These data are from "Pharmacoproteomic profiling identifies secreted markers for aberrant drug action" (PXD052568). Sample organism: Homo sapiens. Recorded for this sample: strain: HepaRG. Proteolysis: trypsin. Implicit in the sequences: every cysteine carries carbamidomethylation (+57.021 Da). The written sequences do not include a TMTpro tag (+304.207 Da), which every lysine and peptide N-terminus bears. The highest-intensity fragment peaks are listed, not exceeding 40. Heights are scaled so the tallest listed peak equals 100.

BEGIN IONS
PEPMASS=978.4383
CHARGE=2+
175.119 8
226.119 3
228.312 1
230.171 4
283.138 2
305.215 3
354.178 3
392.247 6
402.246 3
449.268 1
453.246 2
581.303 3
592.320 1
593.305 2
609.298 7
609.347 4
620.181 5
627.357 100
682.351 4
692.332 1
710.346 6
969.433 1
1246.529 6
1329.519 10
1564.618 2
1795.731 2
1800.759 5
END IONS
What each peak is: 175.119 -> y1 +R | 402.246 -> y4 +GAV | 627.357 -> y6 +PQ | 1246.529 -> y11 | 1564.618 -> y14 +GCT | 392.247 -> b1 +S | 449.268 -> b2 +G | 609.298 -> b3 +C | 710.346 -> b4 +T | 1329.519 -> b9 | 692.332 -> b4-18 | 581.303 -> a3 | 682.351 -> a4 | 969.433 -> p-18^2 | 226.119 -> internal PQ | 283.138 -> internal PQG | 354.178 -> internal PQGA | 453.246 -> internal PQGAV | 620.181 -> internal PCSCD | 305.215 -> intact tag
Candidate: SGCTPCSCDPQGAVR
P(correct): 99%
Formula: C70[13C]7H127N23[15N]2O28S3
Calculated mass: 1954.8620 Da
Precursor mass error: +0.0 ppm
Cleavages seen: 7 of 14
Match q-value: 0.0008
Observed mass: 1954.862 Da
Stretches of unproven order: P5-D9, P10-Q11, G12-V14